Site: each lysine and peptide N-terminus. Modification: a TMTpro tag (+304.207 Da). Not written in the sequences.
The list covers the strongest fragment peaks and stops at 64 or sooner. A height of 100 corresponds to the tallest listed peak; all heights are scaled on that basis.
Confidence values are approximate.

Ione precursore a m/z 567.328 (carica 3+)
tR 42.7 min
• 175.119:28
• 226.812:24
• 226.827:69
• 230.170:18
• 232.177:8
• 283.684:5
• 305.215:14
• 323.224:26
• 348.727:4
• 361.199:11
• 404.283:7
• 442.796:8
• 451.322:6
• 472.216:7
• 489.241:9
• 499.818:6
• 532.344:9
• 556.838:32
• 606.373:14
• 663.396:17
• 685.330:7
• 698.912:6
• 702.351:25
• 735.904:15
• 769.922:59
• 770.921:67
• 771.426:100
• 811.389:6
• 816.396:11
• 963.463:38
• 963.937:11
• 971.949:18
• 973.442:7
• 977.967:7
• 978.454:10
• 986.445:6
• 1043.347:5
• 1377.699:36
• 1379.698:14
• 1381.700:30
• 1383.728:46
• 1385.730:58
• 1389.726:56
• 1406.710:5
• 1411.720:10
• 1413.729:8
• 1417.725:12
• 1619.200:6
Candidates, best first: {"KFGGNVNAER": "99%"}
Modified residues: only the fixed ones
Matched intensity: 22%
Neutral mass: 1698.962 Da
Residues whose order the peaks leave open: none
Matched peaks:
• 175.119:28 (y1)
• 226.812:24 (unknown)
• 226.827:69 (unknown)
• 230.170:18 (unknown)
• 232.177:8 (unknown)
• 283.684:5 (unknown)
• 305.215:14 (tag ion)
• 323.224:26 (unknown)
• 348.727:4 (unknown)
• 361.199:11 (unknown)
• 404.283:7 (unknown)
• 442.796:8 (b2++)
• 451.322:6 (unknown)
• 472.216:7 (y4-NH3)
• 489.241:9 (y4)
• 499.818:6 (b4++)
• 532.344:9 (unknown)
• 556.838:32 (b5++)
• 606.373:14 (b6++)
• 663.396:17 (b7++)
• 685.330:7 (y6-NH3)
• 698.912:6 (b8++)
• 702.351:25 (y6)
• 735.904:15 (unknown)
• 769.922:59 (unknown)
• 770.921:67 (unknown)
• 771.426:100 (unknown)
• 811.389:6 (unknown)
• 816.396:11 (y8)
• 963.463:38 (y9)
• 963.937:11 (unknown)
• 971.949:18 (unknown)
• 973.442:7 (unknown)
• 977.967:7 (unknown)
• 978.454:10 (unknown)
• 986.445:6 (unknown)
• 1043.347:5 (unknown)
• 1377.699:36 (unknown)
• 1379.698:14 (unknown)
• 1381.700:30 (unknown)
• 1383.728:46 (unknown)
• 1385.730:58 (unknown)
• 1389.726:56 (unknown)
• 1406.710:5 (unknown)
• 1411.720:10 (unknown)
• 1413.729:8 (unknown)
• 1417.725:12 (unknown)
• 1619.200:6 (unknown)

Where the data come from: Cleavage enzyme: trypsin. The mass spectrometer used for acquisition was Orbitrap Fusion Lumos.